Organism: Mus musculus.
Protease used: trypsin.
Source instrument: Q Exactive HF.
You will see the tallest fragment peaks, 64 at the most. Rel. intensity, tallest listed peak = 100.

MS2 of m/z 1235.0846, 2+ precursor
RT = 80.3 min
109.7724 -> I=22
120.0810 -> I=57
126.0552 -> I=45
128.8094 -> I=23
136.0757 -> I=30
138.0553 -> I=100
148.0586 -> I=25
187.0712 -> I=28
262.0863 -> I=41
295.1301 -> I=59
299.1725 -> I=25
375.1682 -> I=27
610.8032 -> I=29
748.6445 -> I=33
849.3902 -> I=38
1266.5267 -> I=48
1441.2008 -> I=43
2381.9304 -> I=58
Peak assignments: 148.06 [y1], 295.13 [y2], 262.09 [b2], 375.17 [b3], 849.39 [b8], 1266.53 [b12], 187.07 [int. AD], 299.17 [int. VAAG], 120.08 [F immonium]
Candidate peptides:
1. NM[Oxidation]ITGTSQADC[Carbamidomethyl]AVLIVAAGVGEFE (fairly confident)
Elemental formula: C104H169N27O38S2
Calculated mass: 2468.1563 Da
Precursor mass error: -0.7 ppm
Cleavages seen: 6 of 23
Neutral mass: 2468.155 Da
Cleavage: one end was not made by the enzyme